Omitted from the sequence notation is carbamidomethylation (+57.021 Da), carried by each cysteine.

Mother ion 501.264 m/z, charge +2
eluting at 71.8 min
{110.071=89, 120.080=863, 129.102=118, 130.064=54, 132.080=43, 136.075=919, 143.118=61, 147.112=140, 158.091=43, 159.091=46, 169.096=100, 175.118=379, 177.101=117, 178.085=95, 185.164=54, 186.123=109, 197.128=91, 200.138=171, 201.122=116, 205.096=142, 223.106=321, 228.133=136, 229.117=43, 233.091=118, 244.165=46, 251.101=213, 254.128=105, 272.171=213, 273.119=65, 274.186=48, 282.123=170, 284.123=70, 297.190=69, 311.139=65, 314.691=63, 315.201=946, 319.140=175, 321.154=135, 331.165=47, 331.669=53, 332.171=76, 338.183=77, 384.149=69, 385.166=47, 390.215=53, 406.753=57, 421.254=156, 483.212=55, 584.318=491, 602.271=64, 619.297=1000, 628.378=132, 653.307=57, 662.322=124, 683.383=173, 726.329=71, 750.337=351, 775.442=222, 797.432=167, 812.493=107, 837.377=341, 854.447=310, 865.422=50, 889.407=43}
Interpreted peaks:
ion	m/z
y1	175.118
y2	274.186
y3	421.254
y4	584.318
y5	683.383
y6	797.432
y7	854.447
b2	205.096
b3	319.140
y1-17	158.091
a2	177.101
imm(F)	120.080
imm(Y)	136.075
ID: FGNVYFVR, probability 99%
Chemical formula: C49H68N12O11

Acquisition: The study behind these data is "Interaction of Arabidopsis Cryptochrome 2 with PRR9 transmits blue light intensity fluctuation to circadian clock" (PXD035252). Species sampled: Arabidopsis thaliana. Proteins were cut into peptides with trypsin. Measured on Orbitrap Fusion Lumos (HCD).